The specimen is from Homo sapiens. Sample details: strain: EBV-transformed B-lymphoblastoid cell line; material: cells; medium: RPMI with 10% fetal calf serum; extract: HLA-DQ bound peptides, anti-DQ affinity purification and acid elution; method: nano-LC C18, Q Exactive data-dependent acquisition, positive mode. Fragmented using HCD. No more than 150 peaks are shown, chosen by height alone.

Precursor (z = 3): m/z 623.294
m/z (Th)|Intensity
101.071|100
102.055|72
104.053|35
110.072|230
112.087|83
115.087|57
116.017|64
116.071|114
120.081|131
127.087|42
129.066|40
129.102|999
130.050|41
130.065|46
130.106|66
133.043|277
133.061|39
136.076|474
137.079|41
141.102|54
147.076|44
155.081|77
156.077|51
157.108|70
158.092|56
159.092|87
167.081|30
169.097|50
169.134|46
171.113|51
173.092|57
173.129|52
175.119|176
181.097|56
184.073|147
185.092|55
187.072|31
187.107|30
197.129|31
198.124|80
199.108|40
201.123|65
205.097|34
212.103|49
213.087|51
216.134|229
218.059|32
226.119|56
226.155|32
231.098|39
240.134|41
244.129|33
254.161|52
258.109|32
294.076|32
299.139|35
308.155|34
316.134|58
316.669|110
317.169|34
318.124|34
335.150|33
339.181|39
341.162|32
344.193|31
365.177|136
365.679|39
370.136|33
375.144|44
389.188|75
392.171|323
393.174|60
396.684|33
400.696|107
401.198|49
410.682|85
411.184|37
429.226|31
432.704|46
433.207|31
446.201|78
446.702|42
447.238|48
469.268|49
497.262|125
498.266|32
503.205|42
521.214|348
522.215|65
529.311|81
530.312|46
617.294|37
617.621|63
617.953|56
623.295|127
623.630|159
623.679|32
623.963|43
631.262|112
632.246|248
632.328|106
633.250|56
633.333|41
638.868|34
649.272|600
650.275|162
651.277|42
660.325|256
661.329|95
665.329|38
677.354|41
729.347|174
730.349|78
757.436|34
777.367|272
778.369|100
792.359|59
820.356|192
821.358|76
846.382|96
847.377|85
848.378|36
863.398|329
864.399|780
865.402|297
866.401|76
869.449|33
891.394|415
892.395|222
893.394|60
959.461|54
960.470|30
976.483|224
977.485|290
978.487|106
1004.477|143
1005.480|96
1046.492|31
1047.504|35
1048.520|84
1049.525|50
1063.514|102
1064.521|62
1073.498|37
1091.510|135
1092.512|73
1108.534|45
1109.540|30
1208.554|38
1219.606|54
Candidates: {"RPGWYC[+57.0215]ALSKQEGC[+57.0215]R": "99%"}
PTMs: carbamidomethylation on C6 and carbamidomethylation on C14 | Molecular formula: C79H122N26O23S2 | Matched intensity: 70% | Source protein: Tumor necrosis factor receptor superfamily member 1B (TNFRSF1B, P20333) | Location: 121-135 | Taxon: Homo sapiens | Observed mass: 1866.860 Da | Residues whose order the peaks leave open: R1-P2, G3-W4
Fragment annotation: 175.119 y1, 335.150 y2, 392.171 y3, 521.214 y4, 649.272 y5, 777.367 y6, 389.188 y6 2+, 864.399 y7, 432.704 y7 2+, 977.485 y8, 1048.520 y9, 1208.554 y10, 254.161 b2, 497.262 b4, 660.325 b5, 820.356 b6, 410.682 b6 2+, 891.394 b7, 446.201 b7 2+, 1004.477 b8, 1091.510 b9, 1219.606 b10, 157.108 y1-H2O, 158.092 y1-NH3, 318.124 y2-NH3, 375.144 y3-NH3, 503.205 y4-H2O, 631.262 y5-H2O, 632.246 y5-NH3, 316.134 y5-H2O 2+, 846.382 y7-H2O, 1073.498 b9-H2O, 665.329 b11-H2O 2+, 469.268 a4, 632.328 a5, 792.359 a6, 863.398 a7, 976.483 a8, 1063.514 a9, 617.294 p-H2O 3+, 617.621 p-NH3 3+, 623.295 p 3+, 127.087 int PG-CO, 155.081 int PG, 173.129 int LS-CO, 187.072 int EG, 198.124 int SK-H2O, 201.123 int LS, 216.134 int SK, 218.059 int GC[+57.0215], 258.109 int QE, 341.162 int PGW, 344.193 int SKQ, 101.071 imm(Q), 102.055 imm(E), 112.087 imm(R-NH3), 133.043 imm(C(cam)), 136.076 imm(Y), 159.092 imm(W), 137.079 imm(Y) 13C, 393.174 y3 13C, 411.184 b6 2+ 13C, 433.207 y7 2+ 13C, 446.702 b7 2+ 13C, 498.266 b4 13C, 522.215 y4 13C, 617.953 p-NH3 3+ 13C, 623.630 p 3+ 13C, 623.963 p 3+ 13C2, 633.250 y5-NH3 13C, 633.333 a5 13C, 650.275 y5 13C, 651.277 y5 13C2, 661.329 b5 13C, 778.369 y6 13C, 821.358 b6 13C, 865.402 y7 13C, 866.401 y7 13C2, 892.395 b7 13C, 893.394 b7 13C2, 978.487 y8 13C, 1005.480 b8 13C, 1049.525 y9 13C, 1064.521 a9 13C, 1092.512 b9 13C